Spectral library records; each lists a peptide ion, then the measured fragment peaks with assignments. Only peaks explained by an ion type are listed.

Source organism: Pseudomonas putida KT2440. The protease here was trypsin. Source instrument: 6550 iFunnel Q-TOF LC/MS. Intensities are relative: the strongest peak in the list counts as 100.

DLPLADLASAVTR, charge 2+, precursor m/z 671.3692
* 1113.6382; 9 y11
* 1016.5807; 4 y10
* 903.4880; 14 y9
* 832.4515; 13 y8
* 809.4459; 6 b8
* 717.4203; 10 y7
* 604.3329; 13 y6
* 557.3166; 100 y11^2
* 533.3049; 12 y5
* 510.2889; 10 b5
* 439.2552; 5 b4
* 411.2593; 4 a4
* 397.2070; 15 PLAD internal
* 326.1718; 4 b3
* 282.1820; 11 PLA internal
* 276.1663; 5 y2
* 229.1166; 14 b2
* 211.1448; 11 LP internal
* 201.1229; 16 a2
* 183.1498; 10 LP-CO internal
* 86.0949; 22 imm L/I
* 72.0800; 16 imm V
* 70.0643; 32 imm P
Posterior probability: 99%

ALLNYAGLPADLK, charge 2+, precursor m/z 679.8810
* 1061.5573; 40 y10
* 947.5149; 27 y9
* 784.4569; 55 y8
* 713.4167; 44 y7
* 671.3659; 9 p-NH3^2
* 646.3547; 13 b6
* 638.3839; 9 y6-H2O
* 629.3234; 13 b6-NH3
* 587.8275; 9 y11^2
* 543.3129; 72 y5
* 522.2735; 9 y10-H2O^2
* 412.2519; 21 b4
* 397.2062; 9 LPAD internal
* 298.2111; 25 b3
* 260.1970; 24 y2
* 185.1279; 100 b2
* 157.1335; 43 a2
* 147.1136; 13 y1
* 136.0779; 23 imm Y
* 130.0852; 14 y1-NH3
* 86.0960; 72 imm L/I
Posterior probability: 99%

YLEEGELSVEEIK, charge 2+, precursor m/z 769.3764
* 1261.6136; 14 y11
* 1132.5819; 22 y10
* 1003.5283; 24 y9
* 946.5057; 6 y8
* 817.4681; 14 y7
* 760.8806; 6 p-NH3^2
* 721.3057; 22 b6
* 704.3787; 30 y6
* 693.3060; 7 a6
* 687.8542; 7 y12^2
* 631.3082; 11 y11^2
* 535.2421; 19 b4
* 518.2835; 8 y4
* 502.2600; 7 y9^2
* 445.1563; 6 EEGE internal
* 406.1971; 28 b3
* 371.2285; 6 y3-H2O
* 277.1559; 61 b2
* 249.1601; 100 a2
* 243.1335; 8 LE internal
* 147.1132; 14 y1
* 136.0751; 63 imm Y
* 102.0544; 9 imm E
* 86.0968; 31 imm L/I
* 72.0805; 10 imm V
Posterior probability: 98%